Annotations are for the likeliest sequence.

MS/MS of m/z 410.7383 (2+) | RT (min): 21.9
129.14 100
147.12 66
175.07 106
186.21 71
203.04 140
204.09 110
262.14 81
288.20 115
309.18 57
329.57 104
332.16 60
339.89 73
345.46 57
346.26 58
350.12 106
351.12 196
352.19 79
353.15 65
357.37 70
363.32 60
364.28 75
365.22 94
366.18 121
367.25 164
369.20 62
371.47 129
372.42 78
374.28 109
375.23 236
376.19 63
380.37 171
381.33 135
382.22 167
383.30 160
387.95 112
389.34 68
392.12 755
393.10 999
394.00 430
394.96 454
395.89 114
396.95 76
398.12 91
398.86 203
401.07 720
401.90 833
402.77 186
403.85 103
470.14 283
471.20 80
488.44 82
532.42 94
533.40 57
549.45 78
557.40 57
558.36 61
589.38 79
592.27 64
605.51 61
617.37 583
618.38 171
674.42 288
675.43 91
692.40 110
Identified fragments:
* 129.14 = a1 or y1-H2O
* 147.12 = y1
* 186.21 = y2-H2O
* 351.12 = y3
* 401.90 = p-H2O++
* 470.14 = b4
* 471.20 = b4 isotope
* 549.45 = y5
* 589.38 = a5
* 617.37 = b5
* 618.38 = b5 isotope
* 674.42 = b6
* 675.43 = b6 isotope
Suggested sequence: RDVVFGK
Est. probability: 0.95
Close rivals: none
PTMs: none | Precursor error: +2.1 ppm | Bond coverage: 4 of 6 | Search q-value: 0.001 | Protein: ABC transporter permease (FQA18_02550, A0A558GED5) | Residues: 108-114 | Measured neutral mass: 819.462 Da | Order not shown by the fragments: R1-D2

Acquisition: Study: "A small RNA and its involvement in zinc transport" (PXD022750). The material is from Haloferax volcanii. Experimental condition: strain: H66; genotype: wild type; material: cells; extract: cytosolic fraction; medium: Hv-Ca medium with uracil; time: exponential phase (OD650 0.6-0.74). Protease: trypsin. The measurements used LTQ Orbitrap Velos as the mass spectrometer and CID for fragmentation. Fragments were measured at unit resolution, so match them within 0.5 m/z.